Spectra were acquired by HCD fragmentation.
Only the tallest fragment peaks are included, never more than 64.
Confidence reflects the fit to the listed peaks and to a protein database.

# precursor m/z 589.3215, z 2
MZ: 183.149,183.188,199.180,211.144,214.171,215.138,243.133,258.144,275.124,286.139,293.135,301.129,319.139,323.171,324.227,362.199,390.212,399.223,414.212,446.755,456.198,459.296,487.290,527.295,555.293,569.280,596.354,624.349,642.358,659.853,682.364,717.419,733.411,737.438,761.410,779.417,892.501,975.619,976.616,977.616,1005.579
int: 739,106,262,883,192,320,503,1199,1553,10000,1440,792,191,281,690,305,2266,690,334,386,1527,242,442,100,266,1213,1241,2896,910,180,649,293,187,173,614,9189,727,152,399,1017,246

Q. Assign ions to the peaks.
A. 293.135 = y2 +HH; 456.198 = y3 +Y; 569.280 = y4 +I; 682.364 = y5 +L; 779.417 = y6 +P; 390.212 = y6^2; 892.501 = y7 +L; 446.755 = y7^2; 1005.579 = y8 +L; 286.139 = b2 +[Carbamyl]-EL; 399.223 = b3 +L; 275.124 = y2-H2O; 258.144 = a2; 183.149 = internal LP-CO; 211.144 = internal LP; 301.129 = internal YH; 324.227 = internal LLP; 414.212 = internal IYH; 487.290 = internal PLIY; 527.295 = internal LIYH; 624.349 = internal PLIYH

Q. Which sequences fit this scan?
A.
- [Carbamyl]-ELLPLIYHH, probability 99%

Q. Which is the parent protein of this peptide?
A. Treacle protein (TCOF1, Q13428), residues 9 to 17.

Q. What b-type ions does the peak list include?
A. b2 and b3.